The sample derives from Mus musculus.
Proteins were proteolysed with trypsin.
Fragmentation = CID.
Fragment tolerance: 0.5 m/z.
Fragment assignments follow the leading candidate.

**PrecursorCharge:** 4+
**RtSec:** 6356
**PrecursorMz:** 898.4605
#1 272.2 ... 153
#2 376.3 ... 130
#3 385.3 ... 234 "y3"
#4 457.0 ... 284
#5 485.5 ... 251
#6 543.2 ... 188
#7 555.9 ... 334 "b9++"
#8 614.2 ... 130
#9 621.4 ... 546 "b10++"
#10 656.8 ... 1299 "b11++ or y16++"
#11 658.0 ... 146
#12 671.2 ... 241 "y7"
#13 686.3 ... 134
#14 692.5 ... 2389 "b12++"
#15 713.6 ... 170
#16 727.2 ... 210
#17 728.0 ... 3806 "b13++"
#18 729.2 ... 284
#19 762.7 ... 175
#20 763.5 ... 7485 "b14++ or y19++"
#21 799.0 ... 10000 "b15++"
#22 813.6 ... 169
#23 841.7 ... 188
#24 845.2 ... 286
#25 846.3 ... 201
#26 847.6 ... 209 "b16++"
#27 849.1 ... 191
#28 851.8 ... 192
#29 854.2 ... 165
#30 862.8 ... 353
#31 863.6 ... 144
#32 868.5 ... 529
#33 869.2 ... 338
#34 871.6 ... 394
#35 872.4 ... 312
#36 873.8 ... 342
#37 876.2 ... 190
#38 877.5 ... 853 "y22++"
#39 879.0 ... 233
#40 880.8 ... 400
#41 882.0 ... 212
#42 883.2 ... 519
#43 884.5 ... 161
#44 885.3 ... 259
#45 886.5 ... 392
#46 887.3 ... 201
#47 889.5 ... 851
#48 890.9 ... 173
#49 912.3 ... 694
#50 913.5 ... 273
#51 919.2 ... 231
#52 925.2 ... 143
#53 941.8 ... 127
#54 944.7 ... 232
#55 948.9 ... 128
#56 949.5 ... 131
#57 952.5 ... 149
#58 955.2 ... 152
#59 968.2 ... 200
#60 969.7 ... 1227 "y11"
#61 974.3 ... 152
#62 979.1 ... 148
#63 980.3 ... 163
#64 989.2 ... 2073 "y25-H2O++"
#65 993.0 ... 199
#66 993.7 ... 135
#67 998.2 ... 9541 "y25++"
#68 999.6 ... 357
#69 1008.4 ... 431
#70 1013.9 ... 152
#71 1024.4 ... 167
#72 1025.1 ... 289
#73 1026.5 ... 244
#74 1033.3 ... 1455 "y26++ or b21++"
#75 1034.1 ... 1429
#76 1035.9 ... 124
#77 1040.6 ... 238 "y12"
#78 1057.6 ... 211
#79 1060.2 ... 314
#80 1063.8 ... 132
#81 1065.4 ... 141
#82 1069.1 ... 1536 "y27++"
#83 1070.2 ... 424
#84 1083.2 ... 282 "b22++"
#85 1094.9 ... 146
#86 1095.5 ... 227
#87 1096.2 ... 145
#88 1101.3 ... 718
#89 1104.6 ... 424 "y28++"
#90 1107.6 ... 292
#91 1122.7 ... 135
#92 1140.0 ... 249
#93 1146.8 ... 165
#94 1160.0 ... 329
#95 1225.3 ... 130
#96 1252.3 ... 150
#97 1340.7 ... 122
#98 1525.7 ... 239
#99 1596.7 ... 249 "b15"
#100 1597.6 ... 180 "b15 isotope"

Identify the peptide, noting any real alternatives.
(+42.01)-AASK(+229.16)PIEAAMAAAAAPGSGNGVGGGGGTAGPGSGAGTLPR (99%)

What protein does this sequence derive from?
Mitochondrial import receptor subunit TOM70 (Tomm70, Q9CZW5), residues 2 to 41; the same sequence is also encoded elsewhere (other genes: 1).

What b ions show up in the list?
b9, b10, b12, b13, b15, b16 and b22.

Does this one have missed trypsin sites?
Count: 0.

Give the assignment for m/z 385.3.
The peak at m/z 385.3 is y3: the last 3 residues (LPR), charge 1+.